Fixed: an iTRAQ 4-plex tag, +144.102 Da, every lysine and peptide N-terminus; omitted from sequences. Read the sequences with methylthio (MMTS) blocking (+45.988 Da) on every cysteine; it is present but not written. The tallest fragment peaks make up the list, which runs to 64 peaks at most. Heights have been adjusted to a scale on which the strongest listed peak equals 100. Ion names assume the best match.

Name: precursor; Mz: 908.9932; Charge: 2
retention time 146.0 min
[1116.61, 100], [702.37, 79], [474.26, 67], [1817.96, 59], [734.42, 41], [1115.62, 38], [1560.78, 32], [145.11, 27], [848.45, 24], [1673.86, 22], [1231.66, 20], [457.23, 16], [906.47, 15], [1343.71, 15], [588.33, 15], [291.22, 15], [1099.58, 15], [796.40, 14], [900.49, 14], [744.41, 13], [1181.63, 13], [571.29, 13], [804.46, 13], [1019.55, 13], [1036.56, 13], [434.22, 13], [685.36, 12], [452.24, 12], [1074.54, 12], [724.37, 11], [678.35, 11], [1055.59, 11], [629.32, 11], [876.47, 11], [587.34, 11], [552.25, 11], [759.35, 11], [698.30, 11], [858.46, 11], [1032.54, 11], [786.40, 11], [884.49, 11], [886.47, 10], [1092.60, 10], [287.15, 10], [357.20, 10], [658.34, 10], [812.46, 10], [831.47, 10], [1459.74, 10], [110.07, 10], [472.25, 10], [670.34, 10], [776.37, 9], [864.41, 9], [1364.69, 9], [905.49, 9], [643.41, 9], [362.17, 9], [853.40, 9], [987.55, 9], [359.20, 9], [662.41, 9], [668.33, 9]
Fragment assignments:
ion	m/z
y6	734.42
y7	848.45
y8	905.49
y10	1115.62
y12	1343.71
b3	474.26
b4	587.34
b5	702.37
precursor-NH3²⁺	900.49
Best hit: ITDLDPIGNGLLFER (highly likely)
Elemental formula: C79[13C]3H133N20[15N]O25; Calculated mass: 1815.9852 Da; Precursor error: -7.4 ppm; Matched intensity: 27%; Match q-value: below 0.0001; Neutral mass: 1815.972 Da; Order not shown by the fragments: I1-D3, P6-I7, G10-R15

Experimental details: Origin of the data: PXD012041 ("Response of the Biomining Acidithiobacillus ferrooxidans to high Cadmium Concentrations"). Sample organism: Acidithiobacillus ferrooxidans ATCC 53993. The sample: strain: ATCC 53993; material: cells; itraq mix: control (114), adapted to 100 mM CdSO4 (115), 60 min shock in 75 mM CdSO4 (116). Enzymatic digestion was performed using trypsin. The measurements were made on TripleTOF 5600.